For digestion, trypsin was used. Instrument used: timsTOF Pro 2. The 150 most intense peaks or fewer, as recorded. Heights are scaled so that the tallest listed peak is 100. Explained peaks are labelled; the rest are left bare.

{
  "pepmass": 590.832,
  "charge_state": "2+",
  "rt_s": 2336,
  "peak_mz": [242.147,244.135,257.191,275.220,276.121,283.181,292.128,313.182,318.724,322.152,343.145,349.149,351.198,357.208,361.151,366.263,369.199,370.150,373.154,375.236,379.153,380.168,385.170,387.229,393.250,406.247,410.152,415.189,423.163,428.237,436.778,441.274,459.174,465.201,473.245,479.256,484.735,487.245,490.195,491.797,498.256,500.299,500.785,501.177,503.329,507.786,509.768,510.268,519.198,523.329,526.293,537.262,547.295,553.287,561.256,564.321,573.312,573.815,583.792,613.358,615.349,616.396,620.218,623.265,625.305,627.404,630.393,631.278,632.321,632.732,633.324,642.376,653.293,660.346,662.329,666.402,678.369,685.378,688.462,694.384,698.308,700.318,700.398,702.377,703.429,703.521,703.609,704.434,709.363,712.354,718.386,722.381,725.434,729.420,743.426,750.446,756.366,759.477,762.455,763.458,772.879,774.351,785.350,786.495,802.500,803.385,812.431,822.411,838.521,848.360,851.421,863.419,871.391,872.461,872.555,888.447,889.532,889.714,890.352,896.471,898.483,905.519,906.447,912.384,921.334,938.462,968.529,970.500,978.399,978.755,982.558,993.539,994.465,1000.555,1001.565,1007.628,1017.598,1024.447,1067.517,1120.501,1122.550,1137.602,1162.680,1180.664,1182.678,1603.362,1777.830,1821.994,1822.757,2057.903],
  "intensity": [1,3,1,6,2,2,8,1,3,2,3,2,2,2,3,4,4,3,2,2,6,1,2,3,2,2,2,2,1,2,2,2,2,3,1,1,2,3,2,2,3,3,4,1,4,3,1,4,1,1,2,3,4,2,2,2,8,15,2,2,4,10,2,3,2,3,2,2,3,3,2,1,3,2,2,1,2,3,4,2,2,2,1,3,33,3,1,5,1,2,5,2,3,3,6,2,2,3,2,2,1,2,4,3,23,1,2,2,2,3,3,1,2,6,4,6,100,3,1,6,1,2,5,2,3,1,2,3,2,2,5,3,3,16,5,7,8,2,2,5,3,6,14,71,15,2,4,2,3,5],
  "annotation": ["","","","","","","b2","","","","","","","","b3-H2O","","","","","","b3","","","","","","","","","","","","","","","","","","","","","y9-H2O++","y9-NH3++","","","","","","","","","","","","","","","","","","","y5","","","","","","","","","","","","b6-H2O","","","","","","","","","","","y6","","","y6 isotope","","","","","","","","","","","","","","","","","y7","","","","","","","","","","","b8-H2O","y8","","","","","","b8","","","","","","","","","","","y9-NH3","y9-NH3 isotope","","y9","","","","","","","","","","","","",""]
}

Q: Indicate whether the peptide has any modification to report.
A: No.

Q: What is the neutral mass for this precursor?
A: (m/z − 1.00728) × 2 = 1179.649 Da.

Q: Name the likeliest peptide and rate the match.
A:
1) YQSVSLLDKK (confidence 99%)

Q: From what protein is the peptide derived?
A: Leucyl-cystinyl aminopeptidase (LNPEP, Q9UIQ6), residues 668 to 677.

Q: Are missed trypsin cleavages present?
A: Missed cleavage count: 1; located after K9.

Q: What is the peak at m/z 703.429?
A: The m/z 703.429 peak is y6, meaning the last 6 residues (SLLDKK), charge 1+.